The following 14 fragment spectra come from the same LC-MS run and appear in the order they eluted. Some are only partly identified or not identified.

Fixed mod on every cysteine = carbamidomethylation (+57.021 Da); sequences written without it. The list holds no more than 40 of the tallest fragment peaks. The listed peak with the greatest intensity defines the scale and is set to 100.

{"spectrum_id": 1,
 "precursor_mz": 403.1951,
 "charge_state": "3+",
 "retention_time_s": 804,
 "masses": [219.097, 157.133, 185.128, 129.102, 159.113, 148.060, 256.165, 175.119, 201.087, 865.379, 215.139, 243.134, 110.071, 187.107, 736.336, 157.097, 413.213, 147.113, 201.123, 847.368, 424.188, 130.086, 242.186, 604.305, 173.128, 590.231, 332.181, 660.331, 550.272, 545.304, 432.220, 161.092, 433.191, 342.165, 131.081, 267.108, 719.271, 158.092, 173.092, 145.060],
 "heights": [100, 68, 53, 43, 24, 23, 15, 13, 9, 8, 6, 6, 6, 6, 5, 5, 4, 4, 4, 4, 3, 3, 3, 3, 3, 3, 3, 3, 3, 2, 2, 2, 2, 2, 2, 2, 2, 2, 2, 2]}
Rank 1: GVSVEGEHHEK
ID confidence: probable, 95%
Bonds covered: 6 of 10; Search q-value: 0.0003
Identified fragments: a2 (129.102), y7 (865.379), imm H (110.071), y6 (736.336), b2 (157.097), y3 (413.213), y1 (147.113), y7-H2O (847.368), y7-H2O^2 (424.188), y1-NH3 (130.086), y4 (550.272), y7^2 (433.191)

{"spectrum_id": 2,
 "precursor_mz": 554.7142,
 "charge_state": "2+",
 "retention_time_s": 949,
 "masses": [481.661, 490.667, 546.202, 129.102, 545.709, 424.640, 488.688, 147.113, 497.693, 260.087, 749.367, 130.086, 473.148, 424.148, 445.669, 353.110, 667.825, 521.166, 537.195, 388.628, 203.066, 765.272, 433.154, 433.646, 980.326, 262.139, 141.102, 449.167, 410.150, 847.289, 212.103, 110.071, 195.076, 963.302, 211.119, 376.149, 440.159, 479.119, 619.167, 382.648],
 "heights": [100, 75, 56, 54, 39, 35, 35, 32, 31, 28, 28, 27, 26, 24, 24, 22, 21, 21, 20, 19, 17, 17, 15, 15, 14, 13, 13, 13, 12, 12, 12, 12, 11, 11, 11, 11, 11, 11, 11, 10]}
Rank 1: NPDNPEAADK with a calcium ion in place of two protons (+37.947 Da) (unlocalised)
ID confidence: probable, 90%
Protein match: DnaJ homolog subfamily C member 5 (DNAJC5, Q29455); Residues: 47-56
Identified fragments: parent-NH3^2 (546.202), y1-H2O (129.102), parent-H2O^2 (545.709), y9-H2O^2 (488.688), y1 (147.113), y9^2 (497.693), y1-NH3 (130.086), y2 (262.139), y8^2 (449.167), b8 (847.289), b2 (212.103), b2-NH3 (195.076), y8-H2O^2 (440.159), b4 (479.119)

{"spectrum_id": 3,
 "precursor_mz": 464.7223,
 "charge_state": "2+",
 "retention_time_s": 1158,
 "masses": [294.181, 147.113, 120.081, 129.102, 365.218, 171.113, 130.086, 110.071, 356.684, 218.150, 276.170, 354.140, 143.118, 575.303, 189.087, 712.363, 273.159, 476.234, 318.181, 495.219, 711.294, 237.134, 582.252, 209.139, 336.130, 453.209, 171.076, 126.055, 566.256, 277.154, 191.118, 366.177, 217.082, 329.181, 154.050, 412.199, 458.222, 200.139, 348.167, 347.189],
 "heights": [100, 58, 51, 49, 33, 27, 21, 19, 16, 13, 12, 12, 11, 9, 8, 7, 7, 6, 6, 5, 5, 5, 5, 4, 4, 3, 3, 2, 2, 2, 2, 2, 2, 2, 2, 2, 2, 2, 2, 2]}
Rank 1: SEHVEEAK
ID confidence: confident, 99%
Bonds covered: 6 of 7; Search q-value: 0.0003; Protein match: Syntaxin-3 (STX3, A0AAA9TUV7); Residues: 50-57
Identified fragments: y1 (147.113), y1-H2O (129.102), y1-NH3 (130.086), imm H (110.071), y6^2 (356.684), y2 (218.150), b3 (354.140), y5 (575.303), a2 (189.087), y6 (712.363), y4 (476.234), internal EHVE (495.219), b6 (711.294), b5 (582.252), b3-H2O (336.130), b4 (453.209), internal EHV (366.177), b2 (217.082), y3-H2O (329.181), y7-H2O^2 (412.199), y4-H2O (458.222), y2-H2O (200.139), y6-NH3^2 (348.167), y3 (347.189)

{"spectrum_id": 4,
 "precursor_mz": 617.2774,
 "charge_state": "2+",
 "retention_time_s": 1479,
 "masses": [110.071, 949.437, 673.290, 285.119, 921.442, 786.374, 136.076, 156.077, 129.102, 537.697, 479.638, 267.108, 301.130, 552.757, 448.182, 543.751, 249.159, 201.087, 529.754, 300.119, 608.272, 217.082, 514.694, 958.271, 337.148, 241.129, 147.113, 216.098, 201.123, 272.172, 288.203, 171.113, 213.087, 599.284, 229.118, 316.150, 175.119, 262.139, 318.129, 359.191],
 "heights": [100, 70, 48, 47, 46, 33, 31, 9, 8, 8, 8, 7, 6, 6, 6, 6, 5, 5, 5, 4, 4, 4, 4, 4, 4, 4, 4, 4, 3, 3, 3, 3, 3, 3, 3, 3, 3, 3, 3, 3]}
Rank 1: TREGNDLYHE
ID confidence: likely, 65%
Other candidates: something unlisted (unlikely, 35%)
Identified fragments: imm H (110.071), b8 (949.437), b6 (673.290), y2 (285.119), a8 (921.442), b7 (786.374), imm Y (136.076), y2-H2O (267.108), internal YH (301.130), y3 (448.182), b9^2 (543.751), parent-H2O^2 (608.272), b6^2 (337.148), b2-NH3 (241.129), internal DL-CO (201.123), internal DL (229.118)

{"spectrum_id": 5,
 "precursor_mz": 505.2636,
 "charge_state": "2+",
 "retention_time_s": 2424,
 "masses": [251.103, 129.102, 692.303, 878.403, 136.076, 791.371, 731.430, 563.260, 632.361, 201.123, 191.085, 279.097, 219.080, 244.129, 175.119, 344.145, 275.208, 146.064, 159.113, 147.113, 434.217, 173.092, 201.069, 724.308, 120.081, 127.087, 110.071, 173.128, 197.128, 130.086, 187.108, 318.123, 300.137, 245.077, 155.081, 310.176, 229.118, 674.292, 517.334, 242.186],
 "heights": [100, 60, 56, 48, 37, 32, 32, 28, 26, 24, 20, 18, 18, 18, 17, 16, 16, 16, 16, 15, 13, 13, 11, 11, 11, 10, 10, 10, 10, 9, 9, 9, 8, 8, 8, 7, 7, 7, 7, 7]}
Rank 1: DYVDEIKK
ID confidence: confident, 99%
Bonds covered: 5 of 7; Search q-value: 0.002; Protein match: Synaptic vesicle membrane protein VAT-1 homolog (VAT1, F1MUP9); Residues: 253-260
Identified fragments: a2 (251.103), y1-H2O (129.102), imm Y (136.076), y6 (731.430), y5 (632.361), b2 (279.097), internal VDE (344.145), y2 (275.208), y1 (147.113), y1-NH3 (130.086), y4 (517.334)

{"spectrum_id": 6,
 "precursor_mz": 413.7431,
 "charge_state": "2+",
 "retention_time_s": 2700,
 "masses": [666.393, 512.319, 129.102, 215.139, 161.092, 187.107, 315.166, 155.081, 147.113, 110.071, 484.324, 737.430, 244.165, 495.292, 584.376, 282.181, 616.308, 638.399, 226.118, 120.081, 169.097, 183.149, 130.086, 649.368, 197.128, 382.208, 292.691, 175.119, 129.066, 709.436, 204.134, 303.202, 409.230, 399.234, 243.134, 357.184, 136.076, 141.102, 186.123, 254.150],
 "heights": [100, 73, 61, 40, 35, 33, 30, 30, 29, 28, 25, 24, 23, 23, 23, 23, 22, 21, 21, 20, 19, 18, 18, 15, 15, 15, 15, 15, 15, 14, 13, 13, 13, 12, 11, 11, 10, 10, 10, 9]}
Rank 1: KGVNLPGAA
ID confidence: confident, 99%
Bonds covered: 5 of 8; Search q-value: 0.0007
Identified fragments: b7 (666.393), b5 (512.319), y2 (161.092), y4 (315.166), a5 (484.324), b8 (737.430), b5-NH3 (495.292), a7 (638.399), internal PGA (226.118), b2-NH3 (169.097), b7-NH3 (649.368), b4-NH3 (382.208), a8 (709.436), b4 (399.234), b2 (186.123)

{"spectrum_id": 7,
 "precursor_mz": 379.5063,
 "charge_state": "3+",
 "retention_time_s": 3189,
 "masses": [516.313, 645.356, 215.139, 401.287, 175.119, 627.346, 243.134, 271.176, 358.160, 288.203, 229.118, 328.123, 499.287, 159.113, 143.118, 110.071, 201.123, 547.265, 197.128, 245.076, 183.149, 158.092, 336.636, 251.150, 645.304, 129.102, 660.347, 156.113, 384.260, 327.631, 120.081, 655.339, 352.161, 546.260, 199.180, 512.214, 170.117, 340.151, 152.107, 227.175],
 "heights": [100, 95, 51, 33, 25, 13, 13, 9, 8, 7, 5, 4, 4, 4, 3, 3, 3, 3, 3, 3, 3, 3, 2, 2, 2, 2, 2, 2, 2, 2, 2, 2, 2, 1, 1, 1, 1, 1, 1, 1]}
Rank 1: LHVDPENFK with a calcium ion in place of two protons (+37.947 Da) (unlocalised)
ID confidence: unlikely, 25%
Other candidates: something unlisted (likely, 75%)
Identified fragments: y5-NH3^2 (328.123), imm H (110.071), y5^2 (336.636), b2 (251.150), y1-H2O (129.102), y5-H2O^2 (327.631), imm F (120.081), y8^2 (512.214)

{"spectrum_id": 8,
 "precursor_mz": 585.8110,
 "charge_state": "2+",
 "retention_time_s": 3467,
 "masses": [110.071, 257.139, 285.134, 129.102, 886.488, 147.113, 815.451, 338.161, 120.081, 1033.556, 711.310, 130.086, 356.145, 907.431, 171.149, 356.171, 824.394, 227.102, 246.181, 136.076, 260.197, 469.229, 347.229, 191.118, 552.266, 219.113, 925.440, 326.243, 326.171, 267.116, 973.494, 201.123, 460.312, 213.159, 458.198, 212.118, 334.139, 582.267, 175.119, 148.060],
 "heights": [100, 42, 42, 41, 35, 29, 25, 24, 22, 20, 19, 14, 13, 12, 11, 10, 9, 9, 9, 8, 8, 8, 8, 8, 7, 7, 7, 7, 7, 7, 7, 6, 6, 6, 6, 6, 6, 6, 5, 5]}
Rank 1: HFAPEELTVK
ID confidence: confident, 99%
Bonds covered: 8 of 9; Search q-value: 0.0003; Protein match: Heat shock protein beta-1 (HSPB1, Q3T149); Residues: 99-108
Identified fragments: imm H (110.071), a2 (257.139), b2 (285.134), y1-H2O (129.102), y8 (886.488), y1 (147.113), y7 (815.451), b3-H2O (338.161), imm F (120.081), y9 (1033.556), b6 (711.310), y1-NH3 (130.086), internal PEE (356.145), b8-H2O (907.431), b3 (356.171), b7 (824.394), internal PE (227.102), y2 (246.181), internal PEEL (469.229), y3 (347.229), internal FA-CO (191.118), internal FA (219.113), b8 (925.440), internal TV (201.123), y4 (460.312), b5 (582.267)

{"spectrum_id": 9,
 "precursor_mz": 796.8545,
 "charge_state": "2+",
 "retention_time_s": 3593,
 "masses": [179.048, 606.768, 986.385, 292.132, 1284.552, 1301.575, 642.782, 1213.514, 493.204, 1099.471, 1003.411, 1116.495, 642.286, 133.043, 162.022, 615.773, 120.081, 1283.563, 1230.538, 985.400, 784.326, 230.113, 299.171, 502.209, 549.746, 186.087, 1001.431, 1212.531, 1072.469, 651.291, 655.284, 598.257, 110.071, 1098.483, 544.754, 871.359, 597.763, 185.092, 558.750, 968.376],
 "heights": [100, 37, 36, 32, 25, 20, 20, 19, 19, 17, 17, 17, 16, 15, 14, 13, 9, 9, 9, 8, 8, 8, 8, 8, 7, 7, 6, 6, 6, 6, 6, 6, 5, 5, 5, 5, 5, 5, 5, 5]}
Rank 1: QTFTGHESDINAIC
ID confidence: probable, 90%
Bonds covered: 6 of 13; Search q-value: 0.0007
Identified fragments: y1 (179.048), b11-H2O^2 (606.768), b9-NH3 (986.385), y2 (292.132), b12-NH3 (1284.552), b12 (1301.575), b12-NH3^2 (642.782), b11-NH3 (1213.514), b9-H2O^2 (493.204), b10-NH3 (1099.471), b9 (1003.411), b10 (1116.495), b12-H2O^2 (642.286), imm C(cam) (133.043), b11^2 (615.773), imm F (120.081), b12-H2O (1283.563), b11 (1230.538), b9-H2O (985.400), b7-NH3 (784.326), b2 (230.113), internal INA (299.171), b9^2 (502.209), b10-H2O^2 (549.746), internal NA (186.087), b11-H2O (1212.531), b12^2 (651.291), b6-NH3 (655.284), imm H (110.071), b10-H2O (1098.483), b8-NH3 (871.359), b10^2 (558.750)

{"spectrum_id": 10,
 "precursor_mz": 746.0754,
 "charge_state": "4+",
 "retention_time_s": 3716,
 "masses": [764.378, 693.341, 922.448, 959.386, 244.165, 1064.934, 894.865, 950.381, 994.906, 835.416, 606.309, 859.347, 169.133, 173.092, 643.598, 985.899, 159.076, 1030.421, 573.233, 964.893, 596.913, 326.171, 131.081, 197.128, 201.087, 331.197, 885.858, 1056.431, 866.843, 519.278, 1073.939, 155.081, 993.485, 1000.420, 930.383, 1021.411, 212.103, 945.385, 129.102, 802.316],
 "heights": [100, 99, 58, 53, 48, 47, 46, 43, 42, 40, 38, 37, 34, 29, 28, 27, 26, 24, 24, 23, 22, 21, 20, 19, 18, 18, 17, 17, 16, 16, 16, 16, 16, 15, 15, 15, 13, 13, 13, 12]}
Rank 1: EAPVEGEAAEPGSPTAAEGEAASAASSTSSPK and a calcium ion in place of two protons (+37.947 Da), position not fixed by the fragments
ID confidence: possible, 40%
Other candidates: something unlisted (possible, 60%)
Identified fragments: y8 (764.378), y7 (693.341), y10 (922.448), y2 (244.165), y9 (835.416), y6 (606.309), internal PV-CO (169.133), a2 (173.092), internal AS (159.076), internal PVE (326.171), internal AS-CO (131.081), internal PV (197.128), b2 (201.087), y3 (331.197), y5 (519.278), internal PG (155.081), y11 (993.485), y1-H2O (129.102)

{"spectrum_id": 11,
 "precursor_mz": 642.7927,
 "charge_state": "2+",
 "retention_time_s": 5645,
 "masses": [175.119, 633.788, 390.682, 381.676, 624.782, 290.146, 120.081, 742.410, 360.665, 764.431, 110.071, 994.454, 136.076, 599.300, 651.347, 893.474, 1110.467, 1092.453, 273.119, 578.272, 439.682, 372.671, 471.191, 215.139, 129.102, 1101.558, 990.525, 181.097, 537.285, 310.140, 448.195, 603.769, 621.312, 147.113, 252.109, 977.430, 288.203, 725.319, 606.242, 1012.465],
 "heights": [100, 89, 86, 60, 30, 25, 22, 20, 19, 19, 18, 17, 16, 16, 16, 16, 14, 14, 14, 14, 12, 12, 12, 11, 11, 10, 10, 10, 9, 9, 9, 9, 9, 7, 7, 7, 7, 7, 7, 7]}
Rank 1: ELFDPIIEDR with a calcium ion in place of two protons (+37.947 Da); the site is not settled
ID confidence: probable, 90%
Protein match: Creatine kinase B-type (CKB, Q5EA61); Residues: 87-96
Identified fragments: y1 (175.119), parent-H2O^2 (633.788), y2 (290.146), imm F (120.081), y6 (742.410), b9 (1110.467), b9-H2O (1092.453), y2-NH3 (273.119), y9^2 (578.272), y7-NH3^2 (439.682), a2 (215.139), y7^2 (448.195), b8-H2O (977.430)

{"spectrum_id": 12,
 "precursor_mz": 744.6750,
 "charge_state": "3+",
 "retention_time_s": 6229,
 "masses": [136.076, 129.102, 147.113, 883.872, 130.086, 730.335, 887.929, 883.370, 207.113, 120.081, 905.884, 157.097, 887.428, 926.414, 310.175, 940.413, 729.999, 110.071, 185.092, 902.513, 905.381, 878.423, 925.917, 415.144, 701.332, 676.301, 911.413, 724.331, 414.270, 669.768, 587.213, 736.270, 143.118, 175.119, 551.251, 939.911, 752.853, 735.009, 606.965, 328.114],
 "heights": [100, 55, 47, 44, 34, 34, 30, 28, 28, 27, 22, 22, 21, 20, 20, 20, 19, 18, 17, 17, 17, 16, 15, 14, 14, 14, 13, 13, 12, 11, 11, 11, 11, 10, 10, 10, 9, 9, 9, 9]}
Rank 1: SPDDPSRYITPDELANLYK, carrying a calcium ion in place of two protons (+37.947 Da) at an undetermined site
ID confidence: possible, 40%
Other candidates: something unlisted (possible, 60%)
Identified fragments: imm Y (136.076), y1-H2O (129.102), y1 (147.113), y1-NH3 (130.086), y12-H2O^2 (730.335), b16^2 isotope (905.884), a2 (157.097), y2 (310.175), b2 (185.092), b16^2 (905.381), b4 (415.144), internal PDD (328.114)

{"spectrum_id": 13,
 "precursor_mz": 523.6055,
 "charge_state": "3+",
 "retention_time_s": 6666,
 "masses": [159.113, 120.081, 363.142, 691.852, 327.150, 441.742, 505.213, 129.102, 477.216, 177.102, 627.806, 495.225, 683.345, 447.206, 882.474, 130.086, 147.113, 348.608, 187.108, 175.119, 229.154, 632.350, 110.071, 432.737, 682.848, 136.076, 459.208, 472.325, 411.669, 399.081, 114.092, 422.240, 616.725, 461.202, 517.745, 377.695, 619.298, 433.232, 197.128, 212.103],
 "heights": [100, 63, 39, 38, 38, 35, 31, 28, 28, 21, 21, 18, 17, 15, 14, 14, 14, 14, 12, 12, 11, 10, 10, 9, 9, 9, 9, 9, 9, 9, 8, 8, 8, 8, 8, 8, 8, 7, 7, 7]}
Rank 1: no reliable match

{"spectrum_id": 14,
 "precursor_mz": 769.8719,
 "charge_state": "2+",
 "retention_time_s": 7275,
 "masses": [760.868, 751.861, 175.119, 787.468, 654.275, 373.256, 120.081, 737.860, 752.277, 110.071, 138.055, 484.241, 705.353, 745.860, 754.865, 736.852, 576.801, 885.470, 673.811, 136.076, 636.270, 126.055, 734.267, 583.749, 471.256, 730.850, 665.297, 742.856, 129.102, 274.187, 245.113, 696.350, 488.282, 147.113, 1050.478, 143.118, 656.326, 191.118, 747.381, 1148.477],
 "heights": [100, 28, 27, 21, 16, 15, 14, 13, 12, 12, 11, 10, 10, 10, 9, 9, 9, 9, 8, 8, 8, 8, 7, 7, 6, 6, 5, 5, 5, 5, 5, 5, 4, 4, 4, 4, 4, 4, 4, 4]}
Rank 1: no confident match

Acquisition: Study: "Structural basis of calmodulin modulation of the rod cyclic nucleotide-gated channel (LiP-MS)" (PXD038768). This sample is of Bos taurus origin. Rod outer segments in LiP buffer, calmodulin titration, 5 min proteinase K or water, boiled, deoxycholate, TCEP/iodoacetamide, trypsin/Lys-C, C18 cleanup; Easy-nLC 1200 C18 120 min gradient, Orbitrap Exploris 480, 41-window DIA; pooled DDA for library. Protein cleavage by trypsin. For these measurements the instrument was Orbitrap Exploris 480 and fragmentation was done by HCD.